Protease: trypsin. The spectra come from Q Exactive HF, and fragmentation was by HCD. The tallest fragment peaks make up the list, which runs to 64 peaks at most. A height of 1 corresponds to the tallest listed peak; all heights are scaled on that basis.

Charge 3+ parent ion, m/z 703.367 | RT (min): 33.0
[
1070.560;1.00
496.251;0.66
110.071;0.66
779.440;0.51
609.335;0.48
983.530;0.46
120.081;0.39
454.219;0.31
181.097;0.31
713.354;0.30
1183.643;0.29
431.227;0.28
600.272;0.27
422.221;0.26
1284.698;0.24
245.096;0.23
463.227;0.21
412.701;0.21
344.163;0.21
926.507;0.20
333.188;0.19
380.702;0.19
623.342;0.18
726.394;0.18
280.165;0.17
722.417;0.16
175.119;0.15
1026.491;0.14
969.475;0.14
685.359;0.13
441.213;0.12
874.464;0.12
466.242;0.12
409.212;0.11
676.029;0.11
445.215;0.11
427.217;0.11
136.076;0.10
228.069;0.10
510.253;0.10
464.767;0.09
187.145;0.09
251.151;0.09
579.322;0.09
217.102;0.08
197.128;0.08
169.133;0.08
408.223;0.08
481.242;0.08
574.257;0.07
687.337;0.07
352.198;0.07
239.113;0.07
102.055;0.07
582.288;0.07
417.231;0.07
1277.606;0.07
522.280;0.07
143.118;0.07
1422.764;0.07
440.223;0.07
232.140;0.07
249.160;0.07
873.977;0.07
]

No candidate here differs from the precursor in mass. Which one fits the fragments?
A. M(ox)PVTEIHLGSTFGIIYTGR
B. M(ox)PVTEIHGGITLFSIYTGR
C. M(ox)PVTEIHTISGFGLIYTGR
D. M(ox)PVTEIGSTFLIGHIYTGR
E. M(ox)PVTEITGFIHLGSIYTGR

Option C, M(ox)PVTEIHTISGFGLIYTGR. The matched b and y ions number 15 for A, 14 for B, 19 for C, 10 for D and 10 for E.

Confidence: 99%
Marked peaks: Imm-E (102.055), Imm-H (110.071), Imm-F (120.081), Imm-Y (136.076), PV-CO internal (169.133), y1 (175.119), b2-CH4SO (181.097), PV internal (197.128), a2 (217.102), y2 (232.140), HT internal (239.113), b2 (245.096), IH internal (251.151), b3-CH4SO (280.165), y3 (333.188), b3 (344.163), IHT internal (352.198), b7++ (412.701), PVTE internal (427.217), b4 (445.215), b8-H2O++ (454.219), b8++ (463.227), TEIH internal (481.242), y4 (496.251), b5-CH4SO (510.253), b5 (574.257), y5 (609.335), b6-CH4SO (623.342), b6 (687.337), y6 (722.417), y7 (779.440), y8 (926.507), y9 (983.530), y10 (1070.560), y11 (1183.643), y12 (1284.698)